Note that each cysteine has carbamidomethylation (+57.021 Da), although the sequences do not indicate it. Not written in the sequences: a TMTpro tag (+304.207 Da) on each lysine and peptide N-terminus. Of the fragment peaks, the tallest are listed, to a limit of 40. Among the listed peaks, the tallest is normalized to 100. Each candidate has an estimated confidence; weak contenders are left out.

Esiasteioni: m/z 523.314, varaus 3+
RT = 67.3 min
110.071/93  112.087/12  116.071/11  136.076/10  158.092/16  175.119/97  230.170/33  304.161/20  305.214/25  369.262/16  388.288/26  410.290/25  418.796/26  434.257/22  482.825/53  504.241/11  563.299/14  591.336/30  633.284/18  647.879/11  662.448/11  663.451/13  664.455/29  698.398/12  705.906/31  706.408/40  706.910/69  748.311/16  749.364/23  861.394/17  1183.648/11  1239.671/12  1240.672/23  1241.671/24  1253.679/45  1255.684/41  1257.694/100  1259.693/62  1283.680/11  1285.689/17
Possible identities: {"EEADKLVR": "high"}
Mods: only the fixed ones; Calculated monoisotopic mass: 1566.9227 Da; Share of listed intensity explained: 25%; Source protein: Heterogeneous nuclear ribonucleoprotein U-like protein 1 (HNRNPUL1, Q9BUJ2); Taxon: Homo sapiens; Neutral mass: 1566.920 Da; Order not shown by the fragments: A3-D4
Explained peaks: 175.119 [y1], 591.336 [b5^2+], 410.290 [y4^2+], 305.214 [cleaved tag], 749.364 [b4], 434.257 [b1], 369.262 [y3-H2O], 158.092 [y1-NH3], 563.299 [b2], 112.087 [imm. R-NH3], 647.879 [b6^2+]

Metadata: This one is from Homo sapiens. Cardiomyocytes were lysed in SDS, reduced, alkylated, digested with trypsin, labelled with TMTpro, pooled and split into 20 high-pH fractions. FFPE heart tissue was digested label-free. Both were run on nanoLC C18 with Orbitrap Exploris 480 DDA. The proteins had been digested by trypsin. Fragment spectra were generated by HCD and measured on Orbitrap Exploris 480.